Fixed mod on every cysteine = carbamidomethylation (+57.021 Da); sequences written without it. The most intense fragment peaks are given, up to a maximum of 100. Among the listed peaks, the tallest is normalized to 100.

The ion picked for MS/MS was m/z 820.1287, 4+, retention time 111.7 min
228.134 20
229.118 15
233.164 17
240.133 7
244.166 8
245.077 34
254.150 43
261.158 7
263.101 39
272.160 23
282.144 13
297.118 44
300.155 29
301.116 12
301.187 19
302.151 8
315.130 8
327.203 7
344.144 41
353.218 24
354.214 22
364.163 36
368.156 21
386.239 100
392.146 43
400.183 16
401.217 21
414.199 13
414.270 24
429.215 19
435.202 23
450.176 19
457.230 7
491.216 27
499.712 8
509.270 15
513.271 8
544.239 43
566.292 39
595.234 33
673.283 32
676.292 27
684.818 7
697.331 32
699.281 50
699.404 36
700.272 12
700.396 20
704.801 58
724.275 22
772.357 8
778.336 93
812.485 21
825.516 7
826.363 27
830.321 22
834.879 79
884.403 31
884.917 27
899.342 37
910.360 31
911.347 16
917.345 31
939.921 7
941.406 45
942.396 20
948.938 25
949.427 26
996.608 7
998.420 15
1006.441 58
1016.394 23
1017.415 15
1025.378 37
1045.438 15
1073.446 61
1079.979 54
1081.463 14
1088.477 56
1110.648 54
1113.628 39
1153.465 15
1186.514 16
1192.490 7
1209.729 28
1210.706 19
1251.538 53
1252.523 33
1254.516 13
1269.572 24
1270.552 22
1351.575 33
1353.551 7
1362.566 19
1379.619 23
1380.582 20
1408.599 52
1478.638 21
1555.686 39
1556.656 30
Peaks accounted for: 254.150 is internal GLT-H2O | 272.160 is internal GLT | 301.116 is internal NGE | 392.146 is internal FDE | 400.183 is internal DGQV | 414.199 is internal IDGQ | 450.176 is b8-H2O++ | 499.712 is b9-H2O++ | 509.270 is y4 | 566.292 is y5 | 684.818 is b13-H2O++ | 697.331 is y6 | 699.281 is b6 | 826.363 is y7 | 830.321 is b7 | 899.342 is b8-H2O | 917.345 is b8 | 941.406 is y8 | 998.420 is b9-H2O | 1073.446 is b10 | 1088.477 is y9 | 1186.514 is b11 | 1251.538 is y10 | 1269.572 is b12-H2O | 1270.552 is b12-NH3 | 1362.566 is y11-NH3 | 1379.619 is y11 | 1478.638 is y12
Ranked matches:
1. HFNNGEMSVGLTVIDGQVQYFDEMGYQAK | very high
Molecular formula: C144H213N37O47S2 | Mass error: +0.0 ppm | Backbone bonds with an ion: 14 of 28 | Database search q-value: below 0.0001 | Taxon: Streptococcus mutans
Probably mixed in: EGLFDEVIFGPTKDWECACGK [z=3] - 300.155 is b3 | 364.163 is y3 | 435.202 is y4 | 595.234 is y5 | 724.275 is y6 | 1025.378 is y8 | 1153.465 is y9 | 1254.516 is y10 | 1351.575 is y11 | 1408.599 is y12

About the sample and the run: The sample derives from Streptococcus mutans serotype C. Cleaved with trypsin. The experiment used Q Exactive HF as its mass spectrometer.